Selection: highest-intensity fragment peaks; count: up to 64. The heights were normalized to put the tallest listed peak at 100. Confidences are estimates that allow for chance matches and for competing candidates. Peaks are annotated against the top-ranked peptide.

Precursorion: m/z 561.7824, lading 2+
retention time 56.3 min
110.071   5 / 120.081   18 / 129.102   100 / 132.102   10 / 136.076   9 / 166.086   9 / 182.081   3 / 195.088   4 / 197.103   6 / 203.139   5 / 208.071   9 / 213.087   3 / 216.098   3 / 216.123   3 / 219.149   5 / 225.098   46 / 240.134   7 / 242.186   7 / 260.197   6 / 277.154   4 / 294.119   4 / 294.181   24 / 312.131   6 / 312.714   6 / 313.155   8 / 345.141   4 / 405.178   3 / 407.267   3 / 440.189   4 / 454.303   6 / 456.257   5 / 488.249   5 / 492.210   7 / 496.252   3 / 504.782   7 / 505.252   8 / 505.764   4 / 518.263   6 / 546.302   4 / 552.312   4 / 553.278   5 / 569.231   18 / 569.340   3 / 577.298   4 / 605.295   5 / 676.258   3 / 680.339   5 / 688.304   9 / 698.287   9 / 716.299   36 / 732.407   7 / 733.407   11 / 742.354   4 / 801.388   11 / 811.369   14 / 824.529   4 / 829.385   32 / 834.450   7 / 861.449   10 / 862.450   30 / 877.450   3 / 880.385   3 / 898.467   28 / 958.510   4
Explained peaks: [(166.086, "y1 +F"), (294.181, "y2 +K"), (407.267, "y3 +L"), (898.467, "y7"), (518.263, "y8++ +H"), (225.098, "b2 +SH"), (312.131, "b3 +S"), (440.189, "b4 +Q"), (569.231, "b5 +E"), (716.299, "b6 +F"), (829.385, "b7 +L"), (277.154, "y2-NH3"), (294.119, "b3-H2O"), (698.287, "b6-H2O"), (811.369, "b7-H2O"), (197.103, "a2"), (688.304, "a6"), (801.388, "a7"), (216.098, "internal SQ"), (242.186, "internal LK"), (345.141, "internal SQE"), (405.178, "internal QEF"), (492.210, "internal SQEF"), (110.071, "imm H"), (120.081, "imm F")]
Matches:
1. SHSQEFLKF [confident, 99%]
PTMs: none | Chemical formula: C52H75N13O15 | Monoisotopic mass: 1121.5506 Da | Matched intensity: 49% | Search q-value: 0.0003 | From protein: Protein transport protein Sec16B (SEC16B, Q96JE7) | Location: 590-598 | Neutral mass: 1121.550 Da | Order taken from the database: none

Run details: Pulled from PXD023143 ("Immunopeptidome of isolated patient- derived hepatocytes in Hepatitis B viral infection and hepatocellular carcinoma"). The sample was prepared from Homo sapiens. The sample: extract: HLA-I bound peptides (immunoprecipitation). Undigested sample; no protease applied. Run on Orbitrap Fusion Lumos, fragmented with HCD.